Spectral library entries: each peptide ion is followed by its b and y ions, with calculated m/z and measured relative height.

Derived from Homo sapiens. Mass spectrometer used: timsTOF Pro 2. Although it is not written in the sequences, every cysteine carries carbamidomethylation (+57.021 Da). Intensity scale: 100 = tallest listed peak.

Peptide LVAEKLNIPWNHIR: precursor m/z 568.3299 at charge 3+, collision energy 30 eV
(213.160, 53) <b2>
(284.197, 47) <b3>
(288.203, 55) <y2>
(411.722, 13) <y6++>
(425.262, 58) <y3>
(539.305, 57) <y4>
(541.334, 45) <b5>
(581.828, 53) <y9++>
(645.875, 35) <y10++>
(654.419, 50) <b6>
(710.396, 72) <y11++>
(725.384, 100) <y5>
(745.915, 81) <y12++>
(768.461, 40) <b7>
(795.449, 48) <y13++>
(822.437, 47) <y6>
(881.545, 42) <b8>
(935.521, 42) <y7>
(1049.564, 45) <y8>
(1162.648, 30) <y9>
(1290.743, 28) <y10>

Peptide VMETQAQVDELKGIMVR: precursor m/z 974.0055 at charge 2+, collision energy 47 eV
(274.187, 96) <y2>
(360.159, 12) <b3>
(405.228, 100) <y3>
(461.206, 53) <b4>
(575.333, 30) <y5>
(589.265, 90) <b5>
(660.302, 65) <b6>
(703.428, 25) <y6>
(788.361, 41) <b7>
(816.512, 41) <y7>
(887.429, 51) <b8>
(945.555, 44) <y8>
(1002.456, 11) <b9>
(1060.582, 26) <y9>
(1131.499, 86) <b10>
(1159.650, 38) <y10>
(1287.709, 74) <y11>
(1358.746, 37) <y12>
(1542.783, 77) <b14>
(1673.824, 64) <b15>

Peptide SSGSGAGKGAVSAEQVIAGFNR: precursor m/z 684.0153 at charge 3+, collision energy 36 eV
(232.093, 56) <b3>
(436.230, 27) <y3>
(447.183, 49) <b6>
(473.733, 59) <b12++>
(493.252, 70) <y4>
(504.205, 70) <b7>
(509.252, 63) <b13++>
(517.275, 40) <y9++>
(564.289, 49) <y5>
(573.773, 63) <b14++>
(632.300, 29) <b8>
(637.802, 75) <b15++>
(677.373, 100) <y6>
(687.336, 62) <b16++>
(689.321, 33) <b9>
(760.358, 13) <b10>
(773.920, 65) <y15++>
(776.441, 45) <y7>
(859.427, 44) <b11>
(866.460, 49) <y18++>
(904.500, 44) <y8>
(938.487, 73) <y20++>
(946.459, 25) <b12>
(1017.496, 27) <b13>
(1033.542, 29) <y9>
(1104.580, 30) <y10>
(1146.539, 41) <b14>
(1191.612, 17) <y11>
(1274.597, 12) <b15>
(1373.666, 21) <b16>

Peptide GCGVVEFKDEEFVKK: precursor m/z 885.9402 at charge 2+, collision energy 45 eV
(275.081, 39) <b3>
(374.149, 42) <b4>
(374.276, 83) <y3>
(473.218, 89) <b5>
(521.345, 21) <y4>
(602.260, 76) <b6>
(749.329, 48) <b7>
(779.430, 100) <y6>
(877.424, 68) <b8>
(894.457, 66) <y7>
(992.451, 42) <b9>
(1022.552, 92) <y8>
(1169.620, 91) <y9>
(1250.536, 44) <b11>
(1298.663, 53) <y10>
(1397.604, 33) <b12>
(1397.731, 36) <y11>
(1496.673, 9) <b13>
(1553.821, 22) <y13>